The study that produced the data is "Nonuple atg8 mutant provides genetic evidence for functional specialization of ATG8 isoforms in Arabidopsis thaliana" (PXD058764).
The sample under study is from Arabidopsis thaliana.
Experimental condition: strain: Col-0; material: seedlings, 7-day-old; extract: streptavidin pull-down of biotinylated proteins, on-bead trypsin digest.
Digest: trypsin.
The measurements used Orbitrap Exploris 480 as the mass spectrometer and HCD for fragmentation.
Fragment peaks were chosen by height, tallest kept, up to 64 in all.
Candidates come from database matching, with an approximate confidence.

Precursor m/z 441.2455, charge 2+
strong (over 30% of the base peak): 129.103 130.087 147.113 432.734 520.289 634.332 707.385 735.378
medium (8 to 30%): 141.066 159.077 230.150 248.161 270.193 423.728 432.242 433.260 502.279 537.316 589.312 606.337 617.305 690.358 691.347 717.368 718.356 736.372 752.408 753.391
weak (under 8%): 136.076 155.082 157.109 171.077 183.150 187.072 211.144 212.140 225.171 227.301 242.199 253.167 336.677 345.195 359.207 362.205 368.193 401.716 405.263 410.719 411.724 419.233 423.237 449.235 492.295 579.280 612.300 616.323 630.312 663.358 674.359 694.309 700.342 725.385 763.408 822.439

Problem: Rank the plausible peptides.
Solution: RLYSNTK, probability 99%

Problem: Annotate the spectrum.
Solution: 129.103 = y1-18, 130.087 = y1-17, 136.076 = Imm-Y, 147.113 = y1, 230.150 = y2-18, 242.199 = a2, 248.161 = y2, 253.167 = b2-17, 270.193 = b2, 362.205 = y3, 368.193 = b6^2, 405.263 = a3, 432.242 = prec-18^2, 432.734 = prec-17^2, 433.260 = b3, 449.235 = y4, 492.295 = a4, 502.279 = b4-18, 520.289 = b4, 606.337 = a5, 612.300 = y5, 616.323 = b5-18, 617.305 = b5-17, 634.332 = b5, 707.385 = a6, 717.368 = b6-18, 718.356 = b6-17, 725.385 = y6, 735.378 = b6

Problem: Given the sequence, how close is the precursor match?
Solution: Calculated m/z: 441.2456; error: -0.2 ppm.